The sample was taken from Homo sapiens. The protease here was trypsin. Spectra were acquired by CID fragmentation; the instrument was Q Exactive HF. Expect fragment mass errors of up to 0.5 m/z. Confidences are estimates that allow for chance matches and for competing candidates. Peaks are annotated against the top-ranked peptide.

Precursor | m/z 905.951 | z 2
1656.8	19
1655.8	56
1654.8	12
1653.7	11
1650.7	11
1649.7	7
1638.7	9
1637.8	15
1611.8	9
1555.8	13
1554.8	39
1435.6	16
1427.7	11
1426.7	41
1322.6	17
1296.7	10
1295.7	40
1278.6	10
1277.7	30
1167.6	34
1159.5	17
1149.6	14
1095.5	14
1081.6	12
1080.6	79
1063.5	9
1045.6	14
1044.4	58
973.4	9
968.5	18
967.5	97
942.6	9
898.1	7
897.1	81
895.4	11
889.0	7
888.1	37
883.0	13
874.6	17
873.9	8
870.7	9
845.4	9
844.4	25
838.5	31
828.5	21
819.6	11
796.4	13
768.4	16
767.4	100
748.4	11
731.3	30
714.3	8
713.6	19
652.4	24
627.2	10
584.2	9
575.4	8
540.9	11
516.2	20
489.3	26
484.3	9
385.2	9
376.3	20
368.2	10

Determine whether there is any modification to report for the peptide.
Yes. Reportable: a TMTpro tag on the N-terminus.

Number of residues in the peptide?
Length: 13 residues.

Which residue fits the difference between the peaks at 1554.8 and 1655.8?
The spacing comes out at 101.0. That corresponds to threonine (T), residue mass 101.0.

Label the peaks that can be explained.
368.2 y3-NH3, 376.3 b1, 385.2 y3, 489.3 b2, 516.2 y4, 627.2 y5-NH3, 652.4 b3, 714.3 y6-NH3, 731.3 y6, 767.4 b4, 768.4 b4 13C, 838.5 b5, 844.4 y7, 845.4 y7 13C, 897.1 p-H2O++, 967.5 b6, 968.5 b6 13C, 973.4 y8, 1044.4 y9, 1045.6 y9 13C, 1080.6 b7, 1081.6 b7 13C, 1149.6 b8-H2O, 1159.5 y10, 1167.6 b8, 1277.7 b9-H2O, 1295.7 b9, 1296.7 b9 13C, 1322.6 y11, 1426.7 b10, 1427.7 b10 13C, 1435.6 y12, 1554.8 b11, 1555.8 b11 13C, 1637.8 b12-H2O, 1638.7 b12-H2O 13C, 1655.8 b12, 1656.8 b12 13C

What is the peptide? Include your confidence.
  [TMTpro]-ALYDAELSQMQTH | high, 99%

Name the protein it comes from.
Keratin, type II cytoskeletal 6A (KRT6A, P02538), residues 300 to 312 (not unique: other genes encoding it, 2).

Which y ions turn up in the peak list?
y3, y4, y6, y7, y8, y9, y10, y11 and y12.

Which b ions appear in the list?
b1, b2, b3, b4, b5, b6, b7, b8, b9, b10, b11 and b12.